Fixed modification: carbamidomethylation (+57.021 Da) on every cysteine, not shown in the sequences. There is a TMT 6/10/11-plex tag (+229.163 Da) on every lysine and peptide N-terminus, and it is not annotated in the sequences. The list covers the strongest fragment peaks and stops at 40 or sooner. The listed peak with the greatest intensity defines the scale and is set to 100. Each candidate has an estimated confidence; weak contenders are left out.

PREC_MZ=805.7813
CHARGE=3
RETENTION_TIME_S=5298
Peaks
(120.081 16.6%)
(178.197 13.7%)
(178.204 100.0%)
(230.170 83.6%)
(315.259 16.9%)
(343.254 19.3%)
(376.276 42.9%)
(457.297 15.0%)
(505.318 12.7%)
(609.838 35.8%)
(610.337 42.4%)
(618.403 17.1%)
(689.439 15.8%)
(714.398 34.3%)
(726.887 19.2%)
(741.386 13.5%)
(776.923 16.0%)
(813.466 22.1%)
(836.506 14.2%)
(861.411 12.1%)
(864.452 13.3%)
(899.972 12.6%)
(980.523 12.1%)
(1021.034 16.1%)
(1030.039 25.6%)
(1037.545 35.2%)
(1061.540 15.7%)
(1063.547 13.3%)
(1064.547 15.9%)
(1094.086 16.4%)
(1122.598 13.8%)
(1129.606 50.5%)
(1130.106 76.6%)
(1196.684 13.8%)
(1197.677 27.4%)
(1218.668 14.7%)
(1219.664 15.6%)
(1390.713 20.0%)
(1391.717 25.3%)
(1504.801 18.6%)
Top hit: no confident match
Observed mass: 2414.322 Da

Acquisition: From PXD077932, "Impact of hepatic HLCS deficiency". Source organism: Mus musculus. Experimental condition: run type: fraction series; material: liver; genotype: Hlcs floxed; time: 24 h fasted; tmt mix: eGFP-injected control and iCre-injected Hlcs liver knockout; fraction: 9. Protease: trypsin. Fragmentation: HCD; instrument: Orbitrap Fusion Lumos.